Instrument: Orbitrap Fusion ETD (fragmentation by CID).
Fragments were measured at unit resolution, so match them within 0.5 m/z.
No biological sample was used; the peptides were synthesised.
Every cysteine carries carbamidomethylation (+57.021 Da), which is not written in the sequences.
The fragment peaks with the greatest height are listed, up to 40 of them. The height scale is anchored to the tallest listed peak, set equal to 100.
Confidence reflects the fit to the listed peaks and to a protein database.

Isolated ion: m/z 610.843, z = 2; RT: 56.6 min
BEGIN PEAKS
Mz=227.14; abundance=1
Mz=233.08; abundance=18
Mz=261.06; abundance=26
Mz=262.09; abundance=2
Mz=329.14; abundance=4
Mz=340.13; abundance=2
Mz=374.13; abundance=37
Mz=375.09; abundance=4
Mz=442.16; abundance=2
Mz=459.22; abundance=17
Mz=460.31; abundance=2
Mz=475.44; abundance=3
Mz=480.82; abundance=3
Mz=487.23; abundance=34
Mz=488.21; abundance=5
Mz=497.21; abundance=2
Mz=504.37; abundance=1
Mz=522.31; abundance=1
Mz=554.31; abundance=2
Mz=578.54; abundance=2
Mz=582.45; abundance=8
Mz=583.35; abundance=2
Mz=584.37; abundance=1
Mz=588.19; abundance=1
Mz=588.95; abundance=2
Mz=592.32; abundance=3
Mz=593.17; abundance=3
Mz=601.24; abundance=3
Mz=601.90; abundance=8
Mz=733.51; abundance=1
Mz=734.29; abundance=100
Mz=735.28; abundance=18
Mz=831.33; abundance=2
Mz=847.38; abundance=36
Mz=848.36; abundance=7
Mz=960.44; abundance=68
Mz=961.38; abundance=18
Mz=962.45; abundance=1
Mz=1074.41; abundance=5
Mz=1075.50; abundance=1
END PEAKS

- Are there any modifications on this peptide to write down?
  No modification to report.

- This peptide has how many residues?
  10 residues in total.

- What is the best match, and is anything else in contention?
  FLLLPDMMIK, probability 0.99

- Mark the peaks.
  233.08: a2 | 261.06: b2 | 374.13: b3 | 375.09: b3 iso1 | 459.22: a4 | 480.82: y8^2+ | 487.23: b4 | 488.21: b4 iso1 | 601.90: p-18^2+ | 734.29: y6 | 735.28: y6 iso1 | 847.38: y7 | 848.36: y7 iso1 | 960.44: y8 | 1074.41: b9 | 1075.50: b9 iso1

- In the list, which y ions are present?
  y6, y7 and y8.

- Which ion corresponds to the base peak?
  m/z 734.29 represents y6, namely the last 6 residues (PDMMIK), charge 1+.